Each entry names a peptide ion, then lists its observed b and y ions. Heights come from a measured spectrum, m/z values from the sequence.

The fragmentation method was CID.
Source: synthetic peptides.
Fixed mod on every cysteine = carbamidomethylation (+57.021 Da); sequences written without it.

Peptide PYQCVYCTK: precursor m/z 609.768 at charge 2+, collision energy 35
248.160 6 y2
261.123 27 b2
389.182 34 b3
408.191 23 y3
479.710 8 y7++
549.213 10 b4
561.241 10 y8++
571.254 54 y4
648.281 12 b5
670.323 22 y5
811.344 12 b6
830.354 85 y6
958.412 100 y7
971.375 6 b7
1072.423 4 b8
1121.475 23 y8

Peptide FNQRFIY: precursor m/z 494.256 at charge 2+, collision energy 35
182.081 42 y1
262.119 10 b2
295.165 7 y2
347.177 4 b5++
363.700 2 y5++
390.177 96 b3
403.719 49 b6++
420.722 2 y6++
442.234 2 y3
546.278 7 b4
598.335 8 y4
693.347 15 b5
726.393 21 y5
806.431 100 b6
840.436 3 y6

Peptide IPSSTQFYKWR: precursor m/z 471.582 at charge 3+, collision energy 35
211.144 5 b2
558.285 5 y8++
601.801 56 y9++
650.328 100 y10++

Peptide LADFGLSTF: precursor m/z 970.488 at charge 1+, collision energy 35
300.155 3 b3
354.166 2 y3
447.224 2 b4
467.250 2 y4
504.245 23 b5
524.271 8 y5
617.329 100 b6
671.340 22 y6
704.361 48 b7
786.367 12 y7
805.409 82 b8
857.404 2 y8

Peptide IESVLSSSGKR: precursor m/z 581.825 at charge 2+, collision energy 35
175.119 4 y1
243.134 20 b2
303.214 1 y2
311.169 2 y6++
330.166 11 b3
360.235 22 y3
367.711 11 y7++
417.246 6 y8++
429.234 10 b4
447.267 12 y4
460.762 72 y9++
525.283 32 y10++
534.299 27 y5
542.318 5 b5
621.331 100 y6
629.350 2 b6
716.383 3 b7
734.416 100 y7
803.415 20 b8
833.484 17 y8
860.436 3 b9
920.516 60 y9
988.531 9 b10
1049.559 4 y10

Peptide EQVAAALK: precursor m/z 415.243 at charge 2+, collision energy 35
147.113 9 y1
258.108 5 b2
260.197 14 y2
286.692 3 y6++
331.234 100 y3
350.721 5 y7++
357.177 3 b3
402.271 35 y4
428.214 4 b4
473.308 45 y5
499.251 14 b5
572.377 28 y6
683.372 3 b7
700.435 2 y7